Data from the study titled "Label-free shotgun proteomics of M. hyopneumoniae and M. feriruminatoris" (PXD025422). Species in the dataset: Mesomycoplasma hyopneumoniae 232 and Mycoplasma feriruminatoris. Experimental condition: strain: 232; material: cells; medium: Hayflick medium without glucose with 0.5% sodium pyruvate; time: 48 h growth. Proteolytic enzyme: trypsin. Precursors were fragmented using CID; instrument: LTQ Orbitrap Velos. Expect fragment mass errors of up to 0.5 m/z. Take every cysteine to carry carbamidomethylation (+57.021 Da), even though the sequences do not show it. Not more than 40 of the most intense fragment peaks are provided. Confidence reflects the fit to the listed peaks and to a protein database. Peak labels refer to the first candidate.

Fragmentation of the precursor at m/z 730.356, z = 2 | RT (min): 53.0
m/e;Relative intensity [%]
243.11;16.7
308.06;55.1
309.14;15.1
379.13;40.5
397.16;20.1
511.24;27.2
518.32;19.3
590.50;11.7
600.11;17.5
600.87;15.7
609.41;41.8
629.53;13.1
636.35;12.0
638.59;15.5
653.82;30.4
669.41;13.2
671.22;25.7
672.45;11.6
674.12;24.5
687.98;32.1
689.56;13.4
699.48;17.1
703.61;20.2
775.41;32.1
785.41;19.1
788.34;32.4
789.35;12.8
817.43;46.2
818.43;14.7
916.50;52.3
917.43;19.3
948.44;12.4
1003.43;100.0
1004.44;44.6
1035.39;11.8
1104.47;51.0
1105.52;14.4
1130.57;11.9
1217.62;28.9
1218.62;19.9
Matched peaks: 243.11 -> b2; 511.24 -> y4; 609.41 -> y10 2+; 674.12 -> y11 2+ or y5; 788.34 -> y6; 789.35 -> y6 iso1; 916.50 -> y7; 917.43 -> y7 iso1; 1003.43 -> y8; 1004.44 -> y8 iso1; 1104.47 -> y9; 1105.52 -> y9 iso1; 1217.62 -> y10; 1218.62 -> y10 iso1
Rank 1: LELTSQNYSYNK [confident, 99%]
Formula: C64H98N16O23 | Bond coverage: 6 of 11 | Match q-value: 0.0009 | Protein's organism: Mesomycoplasma hyopneumoniae